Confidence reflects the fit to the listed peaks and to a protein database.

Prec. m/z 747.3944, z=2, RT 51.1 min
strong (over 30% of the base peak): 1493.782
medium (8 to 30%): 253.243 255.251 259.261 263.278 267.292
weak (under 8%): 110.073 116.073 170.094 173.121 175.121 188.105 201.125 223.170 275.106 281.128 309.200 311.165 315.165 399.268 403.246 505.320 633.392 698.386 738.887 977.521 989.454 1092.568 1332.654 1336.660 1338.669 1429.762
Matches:
1. (tmtpro)-TVQSQEDNLR (confidence 80%)
Precursor neutral mass: 1492.774 Da
Fragment ions:
175.121 y1
633.392 b3
738.887 precursor-NH3++
1092.568 b7
989.454 y8
977.521 b6

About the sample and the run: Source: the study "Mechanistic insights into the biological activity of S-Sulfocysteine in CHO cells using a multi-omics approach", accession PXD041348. Biological source: Cricetulus griseus. Sample details: run type: fraction series; strain: CHO-K1 GS; material: cells; extract: tryptic peptides, high pH reversed-phase fraction; fraction: fraction 1. The digest was prepared with trypsin. Instrument for these spectra: timsTOF Pro.